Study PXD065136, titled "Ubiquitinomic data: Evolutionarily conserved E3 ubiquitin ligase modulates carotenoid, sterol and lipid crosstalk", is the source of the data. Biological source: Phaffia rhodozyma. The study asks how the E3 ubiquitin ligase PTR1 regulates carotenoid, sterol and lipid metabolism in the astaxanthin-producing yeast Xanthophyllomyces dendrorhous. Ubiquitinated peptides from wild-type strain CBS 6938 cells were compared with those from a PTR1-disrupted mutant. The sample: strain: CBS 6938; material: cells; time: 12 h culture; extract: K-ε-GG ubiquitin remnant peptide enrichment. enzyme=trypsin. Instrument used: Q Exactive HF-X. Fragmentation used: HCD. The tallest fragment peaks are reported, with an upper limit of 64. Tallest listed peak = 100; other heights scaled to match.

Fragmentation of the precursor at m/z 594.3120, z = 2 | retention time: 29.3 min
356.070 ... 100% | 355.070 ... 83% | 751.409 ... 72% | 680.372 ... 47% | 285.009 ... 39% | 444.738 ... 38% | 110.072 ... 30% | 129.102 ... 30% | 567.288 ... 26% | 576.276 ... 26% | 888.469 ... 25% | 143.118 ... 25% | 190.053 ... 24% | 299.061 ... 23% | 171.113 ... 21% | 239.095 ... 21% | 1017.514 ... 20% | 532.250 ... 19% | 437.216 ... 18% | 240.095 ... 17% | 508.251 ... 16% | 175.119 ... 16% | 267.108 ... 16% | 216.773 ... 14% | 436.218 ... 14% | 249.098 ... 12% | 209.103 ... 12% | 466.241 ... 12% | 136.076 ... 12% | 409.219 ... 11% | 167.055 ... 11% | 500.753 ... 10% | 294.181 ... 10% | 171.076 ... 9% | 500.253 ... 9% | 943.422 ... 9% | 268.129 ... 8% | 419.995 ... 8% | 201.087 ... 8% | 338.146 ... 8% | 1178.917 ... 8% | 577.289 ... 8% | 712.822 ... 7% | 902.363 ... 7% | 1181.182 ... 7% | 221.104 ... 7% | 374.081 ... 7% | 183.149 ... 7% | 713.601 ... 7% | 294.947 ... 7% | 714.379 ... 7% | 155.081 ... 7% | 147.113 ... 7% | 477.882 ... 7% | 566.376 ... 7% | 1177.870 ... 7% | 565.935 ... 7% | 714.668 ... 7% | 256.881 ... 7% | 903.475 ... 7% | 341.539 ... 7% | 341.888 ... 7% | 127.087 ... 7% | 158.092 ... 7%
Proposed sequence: AVEHALTAGYR [99%]
Modified residues: none | Calculated monoisotopic mass: 1186.6095 Da | Precursor mass error: -0.0 ppm | Matched intensity: 38% | Bond coverage: 7 of 10 | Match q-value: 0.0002 | Species: Phaffia rhodozyma | Order taken from the database: A1-V2, A8-Y10
Identified fragments:
110.072 → immonium H
136.076 → immonium Y
143.118 → a2
158.092 → y1-NH3
171.113 → b2
175.119 → y1
338.146 → internal-EHA
409.219 → a4
437.216 → b4
444.738 → y8(2+)
466.241 → y4
500.253 → y9-H2O(2+)
500.753 → y9-H2O(2+) isotope
508.251 → b5
567.288 → y5
680.372 → y6
751.409 → y7
888.469 → y8
1017.514 → y9